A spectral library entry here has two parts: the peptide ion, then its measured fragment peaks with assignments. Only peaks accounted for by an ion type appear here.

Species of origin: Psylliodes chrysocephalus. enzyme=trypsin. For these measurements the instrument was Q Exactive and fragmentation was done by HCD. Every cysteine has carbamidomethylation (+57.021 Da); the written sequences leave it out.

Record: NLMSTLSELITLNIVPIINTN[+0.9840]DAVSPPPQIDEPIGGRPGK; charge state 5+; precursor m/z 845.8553
324.226 90 "internal PII"
327.202 71 "internal NIV"
329.182 127 "internal TLN"
359.174 121 "b_3"
391.240 77 "y_8^2"
438.271 60 "internal PIIN"
442.264 69 "internal ITLN"
519.950 80 "y_15^3"
571.327 64 "y_6"
642.330 61 "b_6-18"
660.340 69 "b_6"
682.375 82 "y_13^2"
730.896 399 "y_14^2"
779.423 999 "y_15^2"
781.471 143 "y_8"
822.940 736 "y_16^2"
858.402 63 "b_8-18"
861.793 201 "y_25^3"
872.470 136 "y_17^2"
876.415 74 "b_8"
907.992 86 "y_18^2"
910.520 106 "y_9"
972.468 56 "b_9-17"
989.495 124 "b_9"
1008.496 54 "y_10-17"
1009.493 59 "y_10-17 13C"
1023.023 92 "y_20^2"
1025.537 119 "y_10"
1073.543 74 "y_21^2"
1102.596 87 "b_10"
1130.557 64 "y_22^2"
1185.633 85 "b_11-18"
1203.628 68 "b_11"
1283.161 72 "y_25-18^2"
1283.672 137 "y_25-17^2"
1292.171 183 "y_25^2"
1363.726 115 "y_13"
1460.782 123 "y_14"
1557.851 90 "y_15"
Estimated confidence: 0.95

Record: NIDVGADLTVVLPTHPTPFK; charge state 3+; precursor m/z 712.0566
147.113 72 "y_1"
183.113 154 "internal TV-18"
187.108 95 "internal DV-28"
200.139 999 "a_2"
201.123 125 "internal TV"
211.108 55 "b_2-17"
215.102 55 "internal DV"
228.134 442 "b_2"
229.117 163 "internal ID"
244.093 97 "internal GAD"
272.124 55 "internal DVG"
326.133 62 "b_3-17"
343.161 372 "b_3"
391.234 83 "y_3"
589.336 170 "y_5"
924.494 603 "y_8"
1037.577 281 "y_9"
1136.646 366 "y_10"
1235.711 197 "y_11"
1336.764 182 "y_12"
Estimated confidence: 0.99

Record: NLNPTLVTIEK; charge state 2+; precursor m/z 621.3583
86.097 618 "imm(L/I)"
87.056 214 "a_1"
129.102 329 "y_1-18"
130.086 109 "y_1-17"
147.113 248 "y_1"
200.139 999 "a_2"
211.108 186 "b_2-17"
228.134 998 "b_2"
325.151 108 "b_3-17"
342.177 146 "b_3"
450.774 163 "y_8^2"
490.287 223 "y_4"
589.358 115 "y_5"
702.435 83 "y_6"
900.540 686 "y_8"
1014.588 291 "y_9"
Estimated confidence: 0.99